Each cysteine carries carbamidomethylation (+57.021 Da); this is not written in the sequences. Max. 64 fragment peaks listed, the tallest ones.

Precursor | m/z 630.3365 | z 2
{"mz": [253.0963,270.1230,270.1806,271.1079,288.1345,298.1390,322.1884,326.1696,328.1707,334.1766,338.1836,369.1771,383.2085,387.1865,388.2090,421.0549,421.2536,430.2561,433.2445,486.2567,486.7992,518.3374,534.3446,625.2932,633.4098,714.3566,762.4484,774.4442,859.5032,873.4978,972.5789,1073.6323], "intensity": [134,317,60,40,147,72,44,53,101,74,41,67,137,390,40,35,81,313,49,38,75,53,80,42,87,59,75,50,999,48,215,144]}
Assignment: VGIYLPMVPEAA, probability 85%
Monoisotopic mass: 1258.6631 Da
Backbone bonds with an ion: 5 of 11
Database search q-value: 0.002
From protein: Acetyl-coenzyme A synthetase (acsA, Q1D984)
Observed mass: 1258.658 Da
What each peak is:
- y4, 387.1865
- y4-H2O, 369.1771
- b3, 270.1806
- y7, 714.3566
- b4, 433.2445
- b8, 873.4978
- y5, 486.2567

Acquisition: The sample derives from Myxococcus xanthus DK 1622. Recorded for this sample: strain: DK1622 background; material: cells. The proteins had been digested by trypsin. Acquisition: HCD on Orbitrap Exploris 480.